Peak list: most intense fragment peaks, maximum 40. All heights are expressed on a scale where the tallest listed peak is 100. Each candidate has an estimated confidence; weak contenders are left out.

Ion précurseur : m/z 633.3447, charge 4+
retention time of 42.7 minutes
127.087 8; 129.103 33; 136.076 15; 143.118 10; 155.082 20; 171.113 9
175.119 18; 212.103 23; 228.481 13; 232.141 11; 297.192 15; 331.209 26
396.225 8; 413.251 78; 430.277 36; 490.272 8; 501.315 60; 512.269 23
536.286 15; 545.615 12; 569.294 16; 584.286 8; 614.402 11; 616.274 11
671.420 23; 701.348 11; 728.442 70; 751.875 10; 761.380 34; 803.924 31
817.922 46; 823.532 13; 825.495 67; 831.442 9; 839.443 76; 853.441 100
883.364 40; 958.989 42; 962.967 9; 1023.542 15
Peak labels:
m/z 175.119: y(1) +R
m/z 232.141: y(2) +G
m/z 331.209: y(3) +V
m/z 430.277: y(4) +V
m/z 501.315: y(5) +A
m/z 614.402: y(6) +L
m/z 671.420: y(7) +G
m/z 728.442: y(8) +G
m/z 825.495: y(9) +P
m/z 413.251: y(9)^2
m/z 883.364: b(9)
m/z 584.286: b(11)^2 +KR
m/z 761.380: b(15)^2
m/z 817.922: b(16)^2 +L
m/z 545.615: b(16)^3
m/z 853.441: b(17)^2 +A
m/z 569.294: b(17)^3
m/z 958.989: b(20)^2 +PGG
m/z 127.087: int PG-CO
m/z 143.118: int LG-CO
m/z 155.082: int PG
m/z 171.113: int LG
m/z 212.103: int PGG
m/z 396.225: int PGGLA
Candidate peptides: {"SAGHGRDSDKRPSLGLAPGGLAVVGR": "99%"}
Modified residues: none
Elemental formula: C106H180N38O34
Calculated mass: 2529.3524 Da
Share of listed intensity explained: 72%
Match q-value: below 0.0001
Protein: Protein Wiz (WIZ, O95785)
Order not fixed by the main ion series: S1-D9, K10-R11, P12-G15

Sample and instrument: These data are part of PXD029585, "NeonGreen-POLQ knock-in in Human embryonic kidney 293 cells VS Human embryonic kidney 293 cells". The sample derives from Homo sapiens. The sample: strain: HEK-293T; material: nuclear extract; extract: mNeonGreen-Trap immunoprecipitation. Digestion was done with trypsin. Mass spectrometer Orbitrap Exploris 480, fragmentation HCD.